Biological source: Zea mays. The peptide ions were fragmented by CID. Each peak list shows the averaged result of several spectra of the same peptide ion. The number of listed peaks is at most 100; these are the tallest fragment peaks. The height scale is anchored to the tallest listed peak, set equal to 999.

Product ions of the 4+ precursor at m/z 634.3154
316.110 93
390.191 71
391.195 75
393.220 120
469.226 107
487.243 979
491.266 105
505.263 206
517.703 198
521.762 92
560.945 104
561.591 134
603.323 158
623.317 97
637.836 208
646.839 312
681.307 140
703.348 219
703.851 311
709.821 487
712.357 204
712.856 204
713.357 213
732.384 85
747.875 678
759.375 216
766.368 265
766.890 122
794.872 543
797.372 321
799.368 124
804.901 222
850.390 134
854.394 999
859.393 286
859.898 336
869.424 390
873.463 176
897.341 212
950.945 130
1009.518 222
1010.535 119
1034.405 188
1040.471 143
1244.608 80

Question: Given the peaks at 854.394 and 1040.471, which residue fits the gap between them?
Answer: For a gap of 186.077, the match is tryptophan (W), with residue mass 186.079.

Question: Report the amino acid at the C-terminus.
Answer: Lysine (K).

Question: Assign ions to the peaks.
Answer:
390.191 → y3
469.226 → y4-H2O
487.243 → y4
505.263 → b9 2+
560.945 → b15 3+
603.323 → b11 2+
637.836 → b12-H2O 2+
646.839 → b12 2+
703.348 → b13-H2O 2+
703.851 → b13-NH3 2+
712.357 → b13 2+
712.856 → b13 2+ 13C
713.357 → b13 2+ 13C2
747.875 → b14 2+
759.375 → b7
797.372 → y6
854.394 → y7
869.424 → b16 2+
1009.518 → b9
1010.535 → b9 13C
1040.471 → y8

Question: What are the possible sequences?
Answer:
1. HIGSNLHLHPVSMAWGYFPENK | confident, 99%

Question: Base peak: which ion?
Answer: Peak at m/z 854.394, assigned y7: the last 7 residues (GYFPENK), charge 1+.

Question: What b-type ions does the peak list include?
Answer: b7, b9, b11, b12, b13, b14, b15 and b16.

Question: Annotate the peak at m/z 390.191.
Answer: Ion y3 is the peak at m/z 390.191: the last 3 residues (ENK), charge 1+.